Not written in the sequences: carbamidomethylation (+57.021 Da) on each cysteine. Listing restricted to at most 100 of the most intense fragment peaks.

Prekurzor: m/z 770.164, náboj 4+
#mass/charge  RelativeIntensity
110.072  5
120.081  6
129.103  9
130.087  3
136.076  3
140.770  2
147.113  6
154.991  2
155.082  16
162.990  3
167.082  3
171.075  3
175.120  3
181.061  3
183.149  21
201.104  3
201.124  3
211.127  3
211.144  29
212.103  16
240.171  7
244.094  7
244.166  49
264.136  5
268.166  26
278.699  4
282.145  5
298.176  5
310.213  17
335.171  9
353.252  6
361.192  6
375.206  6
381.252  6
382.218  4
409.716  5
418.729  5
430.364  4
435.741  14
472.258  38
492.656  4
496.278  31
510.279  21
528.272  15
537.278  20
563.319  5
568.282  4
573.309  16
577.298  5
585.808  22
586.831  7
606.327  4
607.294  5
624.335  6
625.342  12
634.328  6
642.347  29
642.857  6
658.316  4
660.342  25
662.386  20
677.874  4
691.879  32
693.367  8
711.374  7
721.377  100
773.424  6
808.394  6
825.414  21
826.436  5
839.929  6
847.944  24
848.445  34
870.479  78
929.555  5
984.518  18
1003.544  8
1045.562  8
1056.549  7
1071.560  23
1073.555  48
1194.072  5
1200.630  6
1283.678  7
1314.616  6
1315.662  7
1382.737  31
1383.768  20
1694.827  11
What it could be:
* RPQQPNPPSAPLVPGLLDQSNPLSTPMPK with an M+1 precursor | 0.90
Mods: none | Elemental formula: C136H222N38O41S | Calculated monoisotopic mass: 3075.6175 Da | Backbone bonds with an ion: 19 of 28 | Source protein: General transcription factor 3C polypeptide 2 (GTF3C2, Q8WUA4) | Position in protein: 113-141 | Protein's organism: Homo sapiens | Order not fixed by the main ion series: R1-Q3, P5-N6, P8-A10, P14-L17, D18-Q19
Labelled peaks:
y1-H2O 129.103
y1-NH3 130.087
y1 147.113
PG internal 155.082
PL-CO internal 183.149
LS internal 201.124
PL internal 211.144
PN internal 212.103
DQ internal 244.094
y2 244.166
PPS-H2O internal 264.136
PGL internal 268.166
PPS internal 282.145
PLS internal 298.176
PLV internal 310.213
b6^2+ 361.192
y3 375.206
APLV internal 381.252
b3 382.218
b7^2+ 409.716
y8^2+ 435.741
y4 472.258
PGLLD internal 496.278
b4 510.279
b10-H2O^2+ 528.272
b10^2+ 537.278
PPSAPL internal 563.319
y5 573.309
b11-NH3^2+ 577.298
b11^2+ 585.808
PGLLDQ internal 624.335
PGLLDQ internal isotope 625.342
b12^2+ 642.347
y6 660.342
b13^2+ 691.879
b6 721.377
y7 773.424
y16^2+ 847.944
y16^2+ isotope 848.445
y8 870.479
y9 984.518
b19^2+ 1003.544
y10 1071.560
b10 1073.555
b23-NH3^2+ 1200.630
b12 1283.678
y12 1314.616
b13 1382.737

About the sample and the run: The sample was taken from Homo sapiens. Protein cleavage by trypsin. Fragmentation type: HCD.